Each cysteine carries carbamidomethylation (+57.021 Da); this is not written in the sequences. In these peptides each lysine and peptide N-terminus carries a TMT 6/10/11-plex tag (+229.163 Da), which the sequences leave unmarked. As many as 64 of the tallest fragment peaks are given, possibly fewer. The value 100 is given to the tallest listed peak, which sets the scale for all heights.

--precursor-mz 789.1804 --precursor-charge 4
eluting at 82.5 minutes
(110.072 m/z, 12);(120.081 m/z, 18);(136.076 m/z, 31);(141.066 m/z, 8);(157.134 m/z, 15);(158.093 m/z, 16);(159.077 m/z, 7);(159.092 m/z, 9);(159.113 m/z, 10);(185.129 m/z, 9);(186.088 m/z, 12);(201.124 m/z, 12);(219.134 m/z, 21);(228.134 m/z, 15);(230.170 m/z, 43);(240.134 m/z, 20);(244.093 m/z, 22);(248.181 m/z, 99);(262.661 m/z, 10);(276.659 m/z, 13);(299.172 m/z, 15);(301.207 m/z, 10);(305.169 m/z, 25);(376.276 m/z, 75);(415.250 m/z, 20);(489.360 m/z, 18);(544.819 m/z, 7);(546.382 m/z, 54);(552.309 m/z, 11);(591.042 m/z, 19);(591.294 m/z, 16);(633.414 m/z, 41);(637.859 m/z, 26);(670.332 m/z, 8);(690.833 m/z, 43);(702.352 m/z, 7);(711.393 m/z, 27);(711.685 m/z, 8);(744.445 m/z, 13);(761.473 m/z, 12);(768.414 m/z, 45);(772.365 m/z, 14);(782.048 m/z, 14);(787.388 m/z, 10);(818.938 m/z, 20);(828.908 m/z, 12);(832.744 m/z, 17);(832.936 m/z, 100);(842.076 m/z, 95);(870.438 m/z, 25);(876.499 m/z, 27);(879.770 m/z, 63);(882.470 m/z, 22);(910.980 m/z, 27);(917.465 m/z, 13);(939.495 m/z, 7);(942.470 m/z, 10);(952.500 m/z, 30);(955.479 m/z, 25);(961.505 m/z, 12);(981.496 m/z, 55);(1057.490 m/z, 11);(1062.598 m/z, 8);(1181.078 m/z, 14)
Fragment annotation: y1 at 376.28, y2 at 489.36, y3 at 546.38, y4 at 633.41, y5 at 761.47, y6 at 876.50, y8 at 1062.60, b7^2 at 544.82, b8^2 at 637.86, b9^2 at 711.39, b10^2 at 768.41, b11^2 at 832.94, b12^2 at 882.47, b13^2 at 910.98, b14^2 at 961.51, y5-NH3 at 744.45, b14-H2O^2 at 952.50, immonium F at 120.08, immonium Y at 136.08, immonium W at 159.09, cleaved tag at 230.17
Proposed sequence: ILRPESYWFNEVGTVASVDQSGIK, 99%
Mass error: +0.4 ppm
Bonds covered: 15 of 23
Species: Synechococcus elongatus
Observed mass: 3152.692 Da
Order not fixed by the main ion series: I1-Y7, V15-A16, S17-V18

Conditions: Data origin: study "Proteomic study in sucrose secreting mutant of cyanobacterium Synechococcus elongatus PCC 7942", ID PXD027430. Derived from Synechococcus elongatus PCC 7942 = FACHB-805. Conditions of this sample: strain: PCC 7942. The digest was prepared with trypsin. The instrument used was Q Exactive HF.